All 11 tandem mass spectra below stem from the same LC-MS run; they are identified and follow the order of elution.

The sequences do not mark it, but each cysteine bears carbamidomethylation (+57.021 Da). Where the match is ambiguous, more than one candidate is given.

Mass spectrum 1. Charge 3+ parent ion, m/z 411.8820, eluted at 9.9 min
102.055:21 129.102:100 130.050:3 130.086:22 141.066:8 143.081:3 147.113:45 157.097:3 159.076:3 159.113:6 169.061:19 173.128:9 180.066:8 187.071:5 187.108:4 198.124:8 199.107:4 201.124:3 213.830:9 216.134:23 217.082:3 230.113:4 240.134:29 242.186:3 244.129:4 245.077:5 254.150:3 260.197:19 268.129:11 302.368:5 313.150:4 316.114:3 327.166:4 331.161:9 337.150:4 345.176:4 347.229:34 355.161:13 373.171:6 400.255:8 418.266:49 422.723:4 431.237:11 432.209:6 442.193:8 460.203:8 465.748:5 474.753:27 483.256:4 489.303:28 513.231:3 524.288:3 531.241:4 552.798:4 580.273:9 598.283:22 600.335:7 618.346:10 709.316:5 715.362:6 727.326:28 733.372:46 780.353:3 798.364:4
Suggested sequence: EGVSKDEAASIK
How sure: 0.99
Modifications: none; Monoisotopic mass: 1232.6248 Da; Cleavages seen: 11 of 11
Fragment assignments: 129.102 y1-H2O+, 418.266 y4+, 733.372 y7+, 147.113 y1+, 347.229 y3+, 727.326 b7-H2O+, 489.303 y5+, 474.753 y9++, 216.134 internal-SK, 598.283 b6-H2O+, 130.086 y1-NH3+, 102.055 a1+, 260.197 y2+, 169.061 b2-H2O+, 355.161 b4-H2O+, 268.129 b3-H2O+, 431.237 y8++, 618.346 y6+, 331.161 internal-SKD, 400.255 y4-H2O+, 460.203 internal-SKDE, 198.124 internal-SK-H2O, 600.335 y6-H2O+, 715.362 y7-H2O+, 373.171 b4+, 159.113 internal-VS-CO, 465.748 y9-H2O++, 187.071 b2+, 245.077 internal-DE, 798.364 b8-H2O+, 313.150 internal-SKD-H2O, 244.129 internal-KD, 345.176 a4+, 230.113 internal-AAS, 187.108 internal-VS, 552.798 y11++, 483.256 b5-H2O+, 422.723 y8-NH3++, 201.124 y4-NH3++, 157.097 internal-GV, 242.186 y2-H2O+, 143.081 internal-AA, 159.076 a2+, 316.114 internal-DEA, 524.288 y10++, 217.082 internal-DE-CO

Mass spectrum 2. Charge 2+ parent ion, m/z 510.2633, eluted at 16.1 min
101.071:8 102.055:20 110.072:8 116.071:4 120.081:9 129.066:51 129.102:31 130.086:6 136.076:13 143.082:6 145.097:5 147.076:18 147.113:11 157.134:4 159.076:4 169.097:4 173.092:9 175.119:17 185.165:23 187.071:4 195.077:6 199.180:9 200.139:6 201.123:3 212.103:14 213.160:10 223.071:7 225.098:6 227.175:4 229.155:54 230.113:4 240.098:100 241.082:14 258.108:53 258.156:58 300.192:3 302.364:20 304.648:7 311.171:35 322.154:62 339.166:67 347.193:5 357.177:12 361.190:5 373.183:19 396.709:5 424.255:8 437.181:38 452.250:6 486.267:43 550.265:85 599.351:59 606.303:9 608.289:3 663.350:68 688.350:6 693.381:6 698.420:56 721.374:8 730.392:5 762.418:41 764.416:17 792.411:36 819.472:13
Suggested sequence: EQVIIDM(ox)R
How sure: 0.99
Modifications: oxidation on M7; Monoisotopic mass: 1018.5117 Da; Cleavages seen: 6 of 7
Fragment assignments: 240.098 b2-H2O+, 550.265 y4+, 663.350 y5+, 339.166 b3-H2O+, 322.154 y2+, 599.351 y5-CH4SO+, 258.156 y2-CH4SO+, 698.420 y6-CH4SO+, 258.108 b2+, 486.267 y4-CH4SO+, 762.418 y6+, 437.181 y3+, 185.165 internal-VI-CO, 102.055 a1+, 373.183 y3-CH4SO+, 175.119 y1+, 241.082 b2-NH3+, 357.177 b3+, 213.160 internal-VI, 199.180 internal-II-CO, 101.071 Imm-Q, 452.250 b4-H2O+, 230.113 a2+, 227.175 internal-II

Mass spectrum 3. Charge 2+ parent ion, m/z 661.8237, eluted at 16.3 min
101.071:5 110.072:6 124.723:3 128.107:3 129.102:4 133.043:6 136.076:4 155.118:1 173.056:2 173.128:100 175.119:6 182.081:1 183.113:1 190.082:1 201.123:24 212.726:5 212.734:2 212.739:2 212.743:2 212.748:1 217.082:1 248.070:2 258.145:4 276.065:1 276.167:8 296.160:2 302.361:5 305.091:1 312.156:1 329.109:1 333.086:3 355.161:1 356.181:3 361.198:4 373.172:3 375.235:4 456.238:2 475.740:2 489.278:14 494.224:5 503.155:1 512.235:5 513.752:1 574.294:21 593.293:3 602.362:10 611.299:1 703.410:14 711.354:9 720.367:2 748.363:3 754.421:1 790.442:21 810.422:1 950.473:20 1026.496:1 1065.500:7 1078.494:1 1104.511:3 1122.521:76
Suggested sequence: TVGDCSTINVTR
How sure: 0.99
Modifications: only the fixed ones; Monoisotopic mass: 1321.6296 Da; Cleavages seen: 11 of 11
Fragment assignments: 173.128 a2+, 1122.521 y10+, 201.123 b2+, 790.442 y7+, 950.473 y8+, 703.410 y6+, 489.278 y4+, 602.362 y5+, 276.167 y2+, 1065.500 y9+, 175.119 y1+, 133.043 Imm-C(cam), 375.235 y3+, 258.145 b3+, 333.086 internal-GDC, 373.172 b4+, 1104.511 y10-H2O+, 248.070 internal-CS, 173.056 internal-GD, 475.740 y8++, 611.299 y11++, 183.113 b2-H2O+, 276.065 internal-DC, 355.161 b4-H2O+

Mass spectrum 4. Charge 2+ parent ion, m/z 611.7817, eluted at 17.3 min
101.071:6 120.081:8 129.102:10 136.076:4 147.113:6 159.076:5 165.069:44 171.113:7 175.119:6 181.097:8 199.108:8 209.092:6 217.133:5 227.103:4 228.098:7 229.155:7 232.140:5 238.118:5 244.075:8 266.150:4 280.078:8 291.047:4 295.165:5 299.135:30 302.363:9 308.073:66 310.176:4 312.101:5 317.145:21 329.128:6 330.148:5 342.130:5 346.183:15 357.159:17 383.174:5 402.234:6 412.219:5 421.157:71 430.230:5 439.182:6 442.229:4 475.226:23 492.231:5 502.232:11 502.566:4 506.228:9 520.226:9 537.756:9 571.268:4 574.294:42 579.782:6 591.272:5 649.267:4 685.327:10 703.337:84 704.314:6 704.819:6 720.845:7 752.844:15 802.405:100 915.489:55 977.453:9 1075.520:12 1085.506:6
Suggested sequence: M(ox)CLVEVENGR
How sure: 0.99
Modifications: oxidation on M1; Monoisotopic mass: 1221.5482 Da; Cleavages seen: 9 of 9
Fragment assignments: 802.405 y7+, 703.337 y6+, 421.157 b3+, 308.073 b2+, 915.489 y8+, 574.294 y5+, 475.226 y4+, 357.159 b3-CH4SO+, 346.183 y3+, 1075.520 y9+, 502.232 internal-CLVE, 685.327 y6-H2O+, 520.226 b4+, 244.075 b2-CH4SO+, 280.078 a2+, 175.119 y1+, 579.782 p-CH4SO++, 232.140 y2+, 492.231 a4+, 649.267 b5+

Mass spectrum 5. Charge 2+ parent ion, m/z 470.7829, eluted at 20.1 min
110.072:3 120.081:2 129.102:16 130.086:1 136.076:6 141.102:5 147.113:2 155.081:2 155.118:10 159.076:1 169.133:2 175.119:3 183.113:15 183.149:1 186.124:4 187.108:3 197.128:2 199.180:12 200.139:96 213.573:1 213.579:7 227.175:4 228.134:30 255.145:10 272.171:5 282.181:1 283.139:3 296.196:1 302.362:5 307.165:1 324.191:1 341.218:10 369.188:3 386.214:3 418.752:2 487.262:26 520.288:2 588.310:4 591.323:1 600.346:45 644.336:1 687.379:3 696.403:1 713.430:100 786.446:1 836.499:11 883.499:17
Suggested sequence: NILITNPR
How sure: 0.99
Modifications: none; Monoisotopic mass: 939.5502 Da; Cleavages seen: 6 of 7
Fragment assignments: 713.430 y6+, 200.139 a2+, 600.346 y5+, 228.134 b2+, 487.262 y4+, 199.180 internal-IL-CO, 341.218 b3+, 255.145 y2-NH3+, 272.171 y2+, 227.175 internal-IL, 386.214 y3+, 175.119 y1+, 369.188 y3-NH3+, 324.191 b3-NH3+, 696.403 y6-NH3+

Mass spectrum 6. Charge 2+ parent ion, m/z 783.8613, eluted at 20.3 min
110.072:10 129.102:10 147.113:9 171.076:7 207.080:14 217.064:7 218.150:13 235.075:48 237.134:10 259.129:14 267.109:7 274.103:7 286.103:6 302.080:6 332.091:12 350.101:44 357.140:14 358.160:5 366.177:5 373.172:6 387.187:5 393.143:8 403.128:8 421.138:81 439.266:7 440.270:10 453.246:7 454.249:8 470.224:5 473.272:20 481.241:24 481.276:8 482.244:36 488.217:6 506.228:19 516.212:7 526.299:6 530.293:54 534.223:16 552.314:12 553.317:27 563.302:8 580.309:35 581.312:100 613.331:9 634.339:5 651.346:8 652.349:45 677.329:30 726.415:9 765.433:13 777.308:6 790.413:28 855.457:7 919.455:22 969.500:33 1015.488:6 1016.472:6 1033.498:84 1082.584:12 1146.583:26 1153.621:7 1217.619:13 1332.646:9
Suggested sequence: M(ox)SDAINELM(ox)GPGTAK
How sure: 0.99
Modifications: oxidation on M1 and oxidation on M9; Monoisotopic mass: 1565.7065 Da; Cleavages seen: 11 of 14
Fragment assignments: 1033.498 y10+, 421.138 b4+, 530.293 y6+, 235.075 b2+, 350.101 b3+, 969.500 y10-CH4SO+, 677.329 y7+, 790.413 y8+, 1146.583 y11+, 919.455 y9+, 473.272 y5+, 506.228 a5+, 534.223 b5+, 357.140 b4-CH4SO+, 207.080 a2+, 218.150 y2+, 1217.619 y12+, 1082.584 y11-CH4SO+, 332.091 b3-H2O+, 129.102 y1-H2O+, 613.331 y7-CH4SO+, 147.113 y1+, 1332.646 y13+, 726.415 y8-CH4SO+, 403.128 b4-H2O+, 393.143 a4+, 1153.621 y12-CH4SO+, 855.457 y9-CH4SO+, 274.103 internal-SDA, 516.212 b5-H2O+, 217.064 b2-H2O+, 171.076 b2-CH4SO+, 1016.472 y10-NH3+, 286.103 b3-CH4SO+, 1015.488 y10-H2O+, 777.308 b7+, 387.187 internal-SDAI, 470.224 b5-CH4SO+

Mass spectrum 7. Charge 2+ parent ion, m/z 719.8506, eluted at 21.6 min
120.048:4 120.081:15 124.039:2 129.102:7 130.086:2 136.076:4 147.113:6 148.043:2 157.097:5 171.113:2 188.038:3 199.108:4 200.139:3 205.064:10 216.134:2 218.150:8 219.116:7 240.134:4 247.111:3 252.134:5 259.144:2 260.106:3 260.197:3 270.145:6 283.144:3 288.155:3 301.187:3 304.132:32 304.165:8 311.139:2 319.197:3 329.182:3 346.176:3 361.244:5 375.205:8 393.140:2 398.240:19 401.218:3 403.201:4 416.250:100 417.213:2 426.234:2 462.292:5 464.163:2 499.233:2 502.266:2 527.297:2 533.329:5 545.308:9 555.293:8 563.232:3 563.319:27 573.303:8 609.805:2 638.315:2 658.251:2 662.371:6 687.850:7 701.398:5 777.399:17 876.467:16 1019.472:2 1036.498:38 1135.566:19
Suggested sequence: VGM(ox)VCVDEATTLK
How sure: 0.99
Modifications: oxidation on M3; Monoisotopic mass: 1437.6844 Da; Cleavages seen: 11 of 12
Fragment assignments: 1036.498 y9+, 304.132 b3+, 1135.566 y10+, 777.399 y7+, 876.467 y8+, 375.205 a4+, 687.850 p-CH4SO++, 129.102 a2+, 147.113 y1+, 662.371 y6+, 157.097 b2+, 533.329 y5+, 361.244 y3+, 462.292 y4+, 403.201 b4+, 240.134 b3-CH4SO+, 563.232 b5+, 260.197 y2+, 130.086 y1-NH3+, 464.163 internal-GM(ox)VC, 499.233 b5-CH4SO+, 1019.472 y9-NH3+

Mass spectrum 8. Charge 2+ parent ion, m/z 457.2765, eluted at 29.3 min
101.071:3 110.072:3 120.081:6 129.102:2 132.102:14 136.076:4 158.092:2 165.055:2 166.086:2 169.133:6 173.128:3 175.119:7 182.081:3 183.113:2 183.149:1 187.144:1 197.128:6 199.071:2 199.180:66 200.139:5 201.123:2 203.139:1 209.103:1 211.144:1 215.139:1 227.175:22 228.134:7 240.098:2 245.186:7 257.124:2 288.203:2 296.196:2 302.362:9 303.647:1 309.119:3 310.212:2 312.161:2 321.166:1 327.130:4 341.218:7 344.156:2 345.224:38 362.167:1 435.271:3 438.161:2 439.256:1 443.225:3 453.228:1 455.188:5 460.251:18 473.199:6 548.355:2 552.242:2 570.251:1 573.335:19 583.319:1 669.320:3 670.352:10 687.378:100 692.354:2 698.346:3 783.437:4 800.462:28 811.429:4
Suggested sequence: ILNIDGLR
How sure: 0.99
Modifications: none; Monoisotopic mass: 912.5393 Da; Cleavages seen: 7 of 7
Fragment assignments: 687.378 y6+, 199.180 a2+, 345.224 y3+, 800.462 y7+, 227.175 b2+, 573.335 y5+, 460.251 y4+, 670.352 y6-NH3+, 175.119 y1+, 228.134 internal-LN, 341.218 b3+, 200.139 internal-LN-CO, 783.437 y7-NH3+, 443.225 y4-NH3+, 288.203 y2+, 158.092 y1-NH3+

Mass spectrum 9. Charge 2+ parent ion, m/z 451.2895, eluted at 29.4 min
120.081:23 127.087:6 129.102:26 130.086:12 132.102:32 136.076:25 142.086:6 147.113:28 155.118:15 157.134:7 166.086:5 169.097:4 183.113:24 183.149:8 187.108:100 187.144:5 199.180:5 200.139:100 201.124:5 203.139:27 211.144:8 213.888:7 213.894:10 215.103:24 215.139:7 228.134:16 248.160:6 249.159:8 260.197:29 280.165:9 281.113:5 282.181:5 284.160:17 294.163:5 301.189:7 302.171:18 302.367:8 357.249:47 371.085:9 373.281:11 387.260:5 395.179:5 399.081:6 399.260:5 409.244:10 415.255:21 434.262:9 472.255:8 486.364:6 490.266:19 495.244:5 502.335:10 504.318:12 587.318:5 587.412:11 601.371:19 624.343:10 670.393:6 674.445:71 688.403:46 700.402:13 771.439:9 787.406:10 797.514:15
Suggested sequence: NLSTLIIK
How sure: 0.99
Modifications: none; Monoisotopic mass: 900.5644 Da; Cleavages seen: 6 of 7
Fragment assignments: 200.139 a2+, 674.445 y6+, 260.197 y2+, 147.113 y1+, 129.102 y1-H2O+, 415.255 internal-LSTL, 302.171 internal-LST, 284.160 internal-LST-H2O, 228.134 b2+, 130.086 y1-NH3+, 373.281 y3+, 587.412 y5+, 486.364 y4+

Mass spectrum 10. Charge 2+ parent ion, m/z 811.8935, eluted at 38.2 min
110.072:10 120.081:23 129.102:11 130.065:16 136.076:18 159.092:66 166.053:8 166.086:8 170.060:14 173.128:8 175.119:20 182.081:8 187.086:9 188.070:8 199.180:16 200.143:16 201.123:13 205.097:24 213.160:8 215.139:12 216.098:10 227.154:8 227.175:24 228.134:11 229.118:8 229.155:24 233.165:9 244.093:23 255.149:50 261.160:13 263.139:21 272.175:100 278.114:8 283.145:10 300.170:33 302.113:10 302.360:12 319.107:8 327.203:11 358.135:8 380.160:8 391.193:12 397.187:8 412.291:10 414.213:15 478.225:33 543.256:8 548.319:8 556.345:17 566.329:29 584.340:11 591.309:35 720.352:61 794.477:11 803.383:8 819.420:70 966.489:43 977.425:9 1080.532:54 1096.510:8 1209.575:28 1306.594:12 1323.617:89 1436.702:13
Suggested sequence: WLNENFVELSSER
How sure: 0.99
Modifications: none; Monoisotopic mass: 1621.7736 Da; Cleavages seen: 11 of 12
Fragment assignments: 272.175 a2+, 1323.617 y11+, 819.420 y7+, 159.092 Imm-W, 720.352 y6+, 1080.532 y9+, 966.489 y8+, 591.309 y5+, 478.225 y4+, 300.170 b2+, 1209.575 y10+, 120.081 Imm-F, 244.093 internal-NE, 175.119 y1+, 414.213 b3+, 1436.702 y12+, 201.123 internal-LS, 1306.594 y11-NH3+, 391.193 y3+, 228.134 internal-LN, 216.098 internal-NE-CO, 397.187 b3-NH3+, 803.383 p-NH3++, 543.256 b4+, 229.118 internal-VE, 173.128 internal-LS-CO, 358.135 internal-NEN

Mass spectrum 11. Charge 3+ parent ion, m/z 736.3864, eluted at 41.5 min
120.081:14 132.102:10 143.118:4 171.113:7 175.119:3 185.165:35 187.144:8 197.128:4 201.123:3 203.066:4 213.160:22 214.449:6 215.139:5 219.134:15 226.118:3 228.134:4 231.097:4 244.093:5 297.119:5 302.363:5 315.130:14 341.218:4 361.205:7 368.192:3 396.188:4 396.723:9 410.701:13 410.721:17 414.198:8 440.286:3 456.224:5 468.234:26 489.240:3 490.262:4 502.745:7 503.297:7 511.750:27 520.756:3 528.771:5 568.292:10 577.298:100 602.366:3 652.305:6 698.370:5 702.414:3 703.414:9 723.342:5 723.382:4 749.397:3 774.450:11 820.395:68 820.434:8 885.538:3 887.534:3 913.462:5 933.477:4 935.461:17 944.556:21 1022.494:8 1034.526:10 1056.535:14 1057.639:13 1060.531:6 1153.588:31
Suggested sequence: VAVGLTEDQFITIPAGQYER
How sure: 0.99
Modifications: none; Monoisotopic mass: 2206.1270 Da; Cleavages seen: 10 of 19
Fragment assignments: 820.395 y7+, 120.081 Imm-F, 410.701 y7++, 1034.526 y9+, 171.113 b2+, 1060.531 b10+, 652.305 y5+, 913.462 b9+, 723.342 y6+, 341.218 internal-AVGL, 143.118 a2+, 228.134 internal-AVG, 933.477 y8+, 175.119 y1+, 226.118 internal-PAG, 440.286 b5+

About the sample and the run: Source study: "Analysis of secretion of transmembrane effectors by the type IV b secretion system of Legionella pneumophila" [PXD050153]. Sample species: Legionella pneumophila. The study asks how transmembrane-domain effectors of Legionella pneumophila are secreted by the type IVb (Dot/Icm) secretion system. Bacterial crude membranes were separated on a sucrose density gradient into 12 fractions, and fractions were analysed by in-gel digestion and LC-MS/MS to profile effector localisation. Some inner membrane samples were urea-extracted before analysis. Sucrose gradient membrane fractionation into 12 fractions, optional 8 M urea extraction, SDS-PAGE, in-gel trypsin/chymotrypsin digestion; Easy-nLC 1200 reversed phase 57 or 87 min gradient, Q Exactive HF data-dependent HCD. Digested with trypsin. The data were collected using HCD fragmentation.